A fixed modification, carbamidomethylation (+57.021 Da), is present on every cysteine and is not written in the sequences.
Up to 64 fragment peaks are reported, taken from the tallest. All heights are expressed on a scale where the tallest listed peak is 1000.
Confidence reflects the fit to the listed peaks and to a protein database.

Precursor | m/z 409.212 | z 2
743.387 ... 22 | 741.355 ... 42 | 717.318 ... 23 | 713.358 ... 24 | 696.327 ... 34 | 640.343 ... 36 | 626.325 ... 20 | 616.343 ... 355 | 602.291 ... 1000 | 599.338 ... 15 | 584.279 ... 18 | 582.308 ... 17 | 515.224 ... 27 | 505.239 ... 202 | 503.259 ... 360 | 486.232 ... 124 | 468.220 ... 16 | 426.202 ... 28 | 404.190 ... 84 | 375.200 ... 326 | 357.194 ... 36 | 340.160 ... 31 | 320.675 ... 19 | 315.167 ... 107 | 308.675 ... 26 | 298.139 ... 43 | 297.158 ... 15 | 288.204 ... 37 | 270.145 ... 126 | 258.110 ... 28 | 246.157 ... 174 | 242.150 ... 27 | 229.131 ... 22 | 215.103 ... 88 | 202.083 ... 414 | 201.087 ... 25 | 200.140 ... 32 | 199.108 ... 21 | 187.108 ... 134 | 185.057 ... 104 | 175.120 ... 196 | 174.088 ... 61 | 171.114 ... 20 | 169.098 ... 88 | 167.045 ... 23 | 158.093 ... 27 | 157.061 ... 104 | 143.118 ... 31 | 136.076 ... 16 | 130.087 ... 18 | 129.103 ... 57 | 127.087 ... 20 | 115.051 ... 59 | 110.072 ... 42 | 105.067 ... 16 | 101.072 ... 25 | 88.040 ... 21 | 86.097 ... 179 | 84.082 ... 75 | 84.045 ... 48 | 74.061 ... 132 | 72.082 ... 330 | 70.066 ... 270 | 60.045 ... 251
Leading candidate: SNLQEAR
Estimated probability: 99%
Next best: nothing close
Chemical formula: C32H56N12O13
Monoisotopic mass: 816.4090 Da
Explained intensity: 47%
Backbone bonds with an ion: 5 of 6
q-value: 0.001
Neutral mass: 816.409 Da
Residues the ladder does not order: S1-N2
Ions assigned:
* 60.045 = a1
* 84.045 = E-H2O immonium
* 86.097 = L/I immonium
* 101.072 = Q immonium
* 158.093 = y1-NH3
* 174.088 = a2
* 175.120 = y1
* 185.057 = b2-NH3
* 201.087 = internal-EA
* 202.083 = b2
* 229.131 = y2-NH3
* 242.150 = internal-LQ
* 246.157 = y2
* 258.110 = internal-QE
* 297.158 = b3-H2O
* 298.139 = b3-NH3
* 308.675 = y5^2
* 315.167 = b3
* 357.194 = y3-H2O
* 375.200 = y3
* 426.202 = b4-NH3
* 486.232 = y4-NH3
* 503.259 = y4
* 616.343 = y5
* 713.358 = y6-NH3

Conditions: Organism(s): Enterobacter cloacae. The digesting enzyme was trypsin. Run on Q Exactive Plus. Peaks come from MaxQuant's processed lists, in which most multiply charged fragments are given as 1+.